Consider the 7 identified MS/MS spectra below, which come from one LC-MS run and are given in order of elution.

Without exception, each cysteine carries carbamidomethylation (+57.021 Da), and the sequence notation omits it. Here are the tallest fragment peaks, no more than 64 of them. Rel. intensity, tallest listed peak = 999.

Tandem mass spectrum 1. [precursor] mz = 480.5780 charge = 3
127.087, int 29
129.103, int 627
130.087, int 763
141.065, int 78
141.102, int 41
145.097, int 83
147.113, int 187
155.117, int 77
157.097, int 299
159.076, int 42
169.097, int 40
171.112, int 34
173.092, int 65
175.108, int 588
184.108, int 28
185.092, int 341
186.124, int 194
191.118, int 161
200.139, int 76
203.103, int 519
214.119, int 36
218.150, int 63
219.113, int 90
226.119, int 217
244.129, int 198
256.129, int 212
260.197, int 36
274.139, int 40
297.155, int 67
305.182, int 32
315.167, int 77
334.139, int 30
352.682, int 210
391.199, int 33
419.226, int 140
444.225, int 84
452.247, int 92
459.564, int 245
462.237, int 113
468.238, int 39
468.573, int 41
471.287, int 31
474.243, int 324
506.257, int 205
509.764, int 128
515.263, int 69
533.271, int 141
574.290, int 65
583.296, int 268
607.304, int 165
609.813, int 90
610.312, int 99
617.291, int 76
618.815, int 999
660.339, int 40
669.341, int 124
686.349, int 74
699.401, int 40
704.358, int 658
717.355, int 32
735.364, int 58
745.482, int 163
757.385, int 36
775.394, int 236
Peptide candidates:
1. TTAFDKAPTSGGSAK isolated at M+1, 99%
Explained intensity: 81%
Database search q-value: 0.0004
Organism: Dictyostelium discoideum
Assignments: y1-H2O 129.103, y1-NH3 130.087, internal SA-H2O 141.065, internal AP-CO 141.102, y1 147.113, internal SA 159.076, internal AP 169.097, y4-NH3++ 173.092, a2 175.108, b2-H2O 185.092, internal AF-CO 191.118, y2-H2O 200.139, b2 203.103, y2 218.150, internal AF 219.113, internal DK 244.129, b3-H2O 256.129, b3 274.139, y3 305.182, internal DKA 315.167, internal AFD 334.139, y8++ 352.682, internal FDK 391.199, y5 419.226, y10++ 452.247, internal AFDK 462.237, parent-H2O+++ 474.243, y6 506.257, y11++ 509.764, y12-H2O++ 574.290, y12++ 583.296, y7 607.304, y13-H2O++ 609.813, y13-H2O++ isotope 610.312, y13++ 618.815, y14-H2O++ 660.339, y14++ 669.341, y8-H2O 686.349, y8 704.358, b7-H2O 717.355, b7 735.364, y9-H2O 757.385, y9 775.394

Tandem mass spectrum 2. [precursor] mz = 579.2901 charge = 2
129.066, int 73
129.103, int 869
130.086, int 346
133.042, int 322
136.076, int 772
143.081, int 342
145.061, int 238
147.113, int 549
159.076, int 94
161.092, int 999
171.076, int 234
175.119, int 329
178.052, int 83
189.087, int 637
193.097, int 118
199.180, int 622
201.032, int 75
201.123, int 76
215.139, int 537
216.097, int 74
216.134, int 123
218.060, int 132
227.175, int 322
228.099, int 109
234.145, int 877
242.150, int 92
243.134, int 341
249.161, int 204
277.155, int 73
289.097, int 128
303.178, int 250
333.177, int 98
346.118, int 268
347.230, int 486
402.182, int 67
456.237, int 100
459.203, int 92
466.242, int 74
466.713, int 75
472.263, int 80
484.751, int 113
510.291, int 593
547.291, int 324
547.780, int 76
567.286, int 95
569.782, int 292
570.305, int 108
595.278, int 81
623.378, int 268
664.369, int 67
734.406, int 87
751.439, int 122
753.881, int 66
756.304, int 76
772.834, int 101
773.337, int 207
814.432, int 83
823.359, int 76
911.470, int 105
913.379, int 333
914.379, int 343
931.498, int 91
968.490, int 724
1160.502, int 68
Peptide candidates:
1. TSGCQIYLSK isolated at M+1, 99%
Explained intensity: 64%
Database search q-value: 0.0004
Organism: Dictyostelium discoideum
Assignments: y1-H2O 129.103, y1-NH3 130.086, immonium C(cam) 133.042, immonium Y 136.076, internal SG 145.061, y1 147.113, a2 161.092, b2-H2O 171.076, b2 189.087, internal LS 201.123, y2-H2O 216.134, internal GC 218.060, b3-H2O 228.099, y2 234.145, internal QI 242.150, internal IY-CO 249.161, internal IY 277.155, internal CQ 289.097, internal GCQ 346.118, y3 347.230, internal CQI 402.182, y7++ 456.237, internal GCQI 459.203, y8++ 484.751, y4 510.291, parent-H2O++ 569.782, y5 623.378, y6-NH3 734.406, y6 751.439, y7 911.470, y8 968.490

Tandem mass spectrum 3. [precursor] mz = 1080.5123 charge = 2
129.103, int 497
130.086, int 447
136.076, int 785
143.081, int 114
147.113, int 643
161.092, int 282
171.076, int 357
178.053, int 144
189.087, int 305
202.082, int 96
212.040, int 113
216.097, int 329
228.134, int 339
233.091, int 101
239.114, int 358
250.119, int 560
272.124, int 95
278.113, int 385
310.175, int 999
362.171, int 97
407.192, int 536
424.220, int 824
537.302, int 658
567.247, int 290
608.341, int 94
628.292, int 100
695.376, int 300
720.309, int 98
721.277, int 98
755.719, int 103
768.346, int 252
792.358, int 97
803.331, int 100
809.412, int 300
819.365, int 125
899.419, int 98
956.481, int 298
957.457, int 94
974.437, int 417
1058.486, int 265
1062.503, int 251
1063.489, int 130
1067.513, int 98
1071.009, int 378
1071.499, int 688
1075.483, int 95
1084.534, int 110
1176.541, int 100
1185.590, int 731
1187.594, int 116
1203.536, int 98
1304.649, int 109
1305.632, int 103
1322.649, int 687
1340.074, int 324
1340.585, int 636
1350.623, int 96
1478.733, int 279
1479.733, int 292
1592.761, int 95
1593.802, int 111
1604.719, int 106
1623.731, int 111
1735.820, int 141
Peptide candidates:
1. TSTNYNGVHTQFNSALNYK isolated at M+1, 99%
Explained intensity: 80%
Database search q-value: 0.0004
Organism: Dictyostelium discoideum
Assignments: y1-H2O 129.103, y1-NH3 130.086, immonium Y 136.076, y1 147.113, a2 161.092, b2-H2O 171.076, b2 189.087, internal NS 202.082, internal TN 216.097, internal LN 228.134, internal HT 239.114, internal NY-CO 250.119, b3-H2O 272.124, internal NY 278.113, y2 310.175, y3-NH3 407.192, y3 424.220, y4 537.302, b5 567.247, y5 608.341, y6 695.376, b7-NH3 721.277, y7 809.412, b8-H2O 819.365, y8 956.481, b9 974.437, y9-NH3 1067.513, parent-H2O++ 1071.009, parent-NH3++ 1071.499, b10 1075.483, y9 1084.534, y10 1185.590, b11 1203.536, y11-H2O 1304.649, y11-NH3 1305.632, y11 1322.649, b12 1350.623, y13 1478.733, y13 isotope 1479.733, y14 1592.761, b15-H2O 1604.719, b16 1735.820

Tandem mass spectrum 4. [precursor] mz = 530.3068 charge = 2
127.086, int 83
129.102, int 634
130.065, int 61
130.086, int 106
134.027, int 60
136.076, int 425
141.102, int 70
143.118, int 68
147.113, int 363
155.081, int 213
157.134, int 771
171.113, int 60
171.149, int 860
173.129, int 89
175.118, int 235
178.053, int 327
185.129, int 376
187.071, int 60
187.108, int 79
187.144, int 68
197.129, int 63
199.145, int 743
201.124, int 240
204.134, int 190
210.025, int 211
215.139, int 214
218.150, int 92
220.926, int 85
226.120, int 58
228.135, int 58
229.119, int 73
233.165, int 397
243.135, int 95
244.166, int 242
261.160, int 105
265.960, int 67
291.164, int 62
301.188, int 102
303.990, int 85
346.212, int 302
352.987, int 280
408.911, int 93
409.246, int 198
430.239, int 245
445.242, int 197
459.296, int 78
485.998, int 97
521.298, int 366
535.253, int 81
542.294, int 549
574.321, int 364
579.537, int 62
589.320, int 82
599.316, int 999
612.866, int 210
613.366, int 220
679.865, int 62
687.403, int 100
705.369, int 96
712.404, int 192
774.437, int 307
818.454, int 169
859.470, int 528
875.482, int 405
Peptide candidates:
1. VVFIGPPGSGK isolated at M+2, 99%
Explained intensity: 44%
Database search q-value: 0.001
Organism: Dictyostelium discoideum
Assignments: y1-H2O 129.102, y1-NH3 130.086, y1 147.113, a2 171.149, y2-NH3 187.108, b2 199.145, y2 204.134, y3 291.164, b3 346.212, y9++ 430.239, y5 445.242, b4 459.296, y6 542.294, y7 599.316, b6 613.366, y8 712.404, y9 859.470

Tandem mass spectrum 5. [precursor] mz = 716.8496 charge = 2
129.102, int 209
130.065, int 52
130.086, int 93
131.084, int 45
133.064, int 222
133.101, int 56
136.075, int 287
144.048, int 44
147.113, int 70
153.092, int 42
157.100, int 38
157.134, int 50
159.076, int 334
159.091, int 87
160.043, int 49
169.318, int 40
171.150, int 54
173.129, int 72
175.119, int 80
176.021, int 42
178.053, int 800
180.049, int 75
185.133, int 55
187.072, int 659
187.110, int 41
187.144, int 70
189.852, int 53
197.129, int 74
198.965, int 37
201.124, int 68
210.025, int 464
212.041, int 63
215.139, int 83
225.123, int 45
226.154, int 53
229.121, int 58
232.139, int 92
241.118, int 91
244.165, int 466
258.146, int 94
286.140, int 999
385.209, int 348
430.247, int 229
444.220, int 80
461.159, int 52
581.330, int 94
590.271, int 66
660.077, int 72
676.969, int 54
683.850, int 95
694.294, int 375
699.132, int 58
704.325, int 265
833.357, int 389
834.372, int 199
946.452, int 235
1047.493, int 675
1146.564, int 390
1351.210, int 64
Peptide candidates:
1. DAVVTLENCWPK isolated at M+1, 99%
Explained intensity: 61%
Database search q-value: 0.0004
Organism: Dictyostelium discoideum
Assignments: y1-H2O 129.102, y1-NH3 130.086, y1 147.113, a2 159.076, immonium W 159.091, internal VT-CO 173.129, b2 187.072, internal TL-CO 187.144, internal TL-H2O 197.129, internal VT 201.124, internal TL 215.139, y2-H2O 226.154, y2 244.165, a3 258.146, b3 286.140, b4 385.209, y3 430.247, internal NCW 461.159, b6-H2O 581.330, y4 590.271, y5 704.325, y6 833.357, y7 946.452, y8 1047.493, y9 1146.564

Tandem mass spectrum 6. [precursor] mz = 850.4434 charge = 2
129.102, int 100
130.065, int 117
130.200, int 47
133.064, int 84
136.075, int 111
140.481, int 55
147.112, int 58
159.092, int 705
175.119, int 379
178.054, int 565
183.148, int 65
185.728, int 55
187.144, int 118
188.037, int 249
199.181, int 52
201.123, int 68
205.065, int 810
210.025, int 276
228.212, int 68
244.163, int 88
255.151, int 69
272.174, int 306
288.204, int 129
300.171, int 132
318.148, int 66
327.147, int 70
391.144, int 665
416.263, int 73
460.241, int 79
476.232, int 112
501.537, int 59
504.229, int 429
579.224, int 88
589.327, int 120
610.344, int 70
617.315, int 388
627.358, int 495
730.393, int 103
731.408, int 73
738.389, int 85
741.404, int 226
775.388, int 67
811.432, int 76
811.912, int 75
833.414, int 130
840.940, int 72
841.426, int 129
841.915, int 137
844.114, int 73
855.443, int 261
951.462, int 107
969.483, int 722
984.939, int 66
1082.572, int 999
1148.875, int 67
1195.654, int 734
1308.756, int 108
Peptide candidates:
1. GM(+15.99)WLIINNNPNGALR isolated at M+1, 99%
Explained intensity: 69%
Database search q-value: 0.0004
Organism: Dictyostelium discoideum
Assignments: immonium W 159.092, y1 175.119, b2 205.065, internal WL-CO 272.174, y2 288.204, internal WL 300.171, b3-CH4SO 327.147, b3 391.144, y4 416.263, a4 476.232, b4 504.229, b5 617.315, y6 627.358, b6 730.393, y7 741.404, parent-H2O++ 840.940, parent-NH3++ 841.426, y8 855.443, y9 969.483, y10 1082.572, y11 1195.654, y12 1308.756

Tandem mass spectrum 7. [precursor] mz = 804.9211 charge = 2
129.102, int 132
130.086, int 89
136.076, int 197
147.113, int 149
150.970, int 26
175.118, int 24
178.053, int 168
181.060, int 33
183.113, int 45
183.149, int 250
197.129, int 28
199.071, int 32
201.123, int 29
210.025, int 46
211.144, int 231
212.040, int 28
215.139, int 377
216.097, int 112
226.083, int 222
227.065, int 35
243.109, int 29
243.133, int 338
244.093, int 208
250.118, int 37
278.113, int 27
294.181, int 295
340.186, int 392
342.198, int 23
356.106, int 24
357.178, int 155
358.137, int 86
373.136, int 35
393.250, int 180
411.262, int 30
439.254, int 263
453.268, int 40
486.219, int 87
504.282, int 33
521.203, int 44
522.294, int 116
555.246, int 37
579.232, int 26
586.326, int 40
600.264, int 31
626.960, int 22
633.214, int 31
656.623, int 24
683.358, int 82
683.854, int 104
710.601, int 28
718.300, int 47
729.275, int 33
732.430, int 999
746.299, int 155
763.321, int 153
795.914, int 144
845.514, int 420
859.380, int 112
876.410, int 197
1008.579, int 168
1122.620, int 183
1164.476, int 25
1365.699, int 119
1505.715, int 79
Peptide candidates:
1. IENENYLPLEVFK isolated at M+1, 99%
Explained intensity: 88%
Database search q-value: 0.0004
Organism: Dictyostelium discoideum
Assignments: y1-H2O 129.102, y1-NH3 130.086, immonium Y 136.076, y1 147.113, internal LP-CO 183.149, internal LP 211.144, a2 215.139, internal EN-CO 216.097, internal EN-H2O 226.083, b2 243.133, internal EN 244.093, internal NY-CO 250.118, internal NY 278.113, y2 294.181, internal PLE 340.186, b3 357.178, internal NEN 358.137, internal ENE 373.136, y3 393.250, internal PLEV 439.254, internal LPLE 453.268, b4 486.219, y4-H2O 504.282, internal NENY 521.203, y4 522.294, internal PLEVF 586.326, b5 600.264, y11++ 683.358, y11++ isotope 683.854, y6 732.430, b6-NH3 746.299, b6 763.321, parent-NH3++ 795.914, y7 845.514, b7-NH3 859.380, b7 876.410, y8 1008.579, y9 1122.620, y11 1365.699

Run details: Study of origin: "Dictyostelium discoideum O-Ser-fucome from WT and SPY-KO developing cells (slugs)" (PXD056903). Sampled organism(s): Dictyostelium discoideum. O-fucosylated proteins of Dictyostelium discoideum slugs were captured by immunoprecipitation with anti-O-Ser-fucose antibodies. Wild-type AX3 was compared with a spy knockout lacking the O-fucosyltransferase, using three biological replicates with three technical replicates each. Recorded for this sample: strain: AX3; genotype: wild type; treatment: immunoprecipitation with anti-O-Ser-fucose antibody; extract: anti-FOS immunoprecipitate. The proteins were cleaved with trypsin. Setup: Q Exactive Plus, HCD.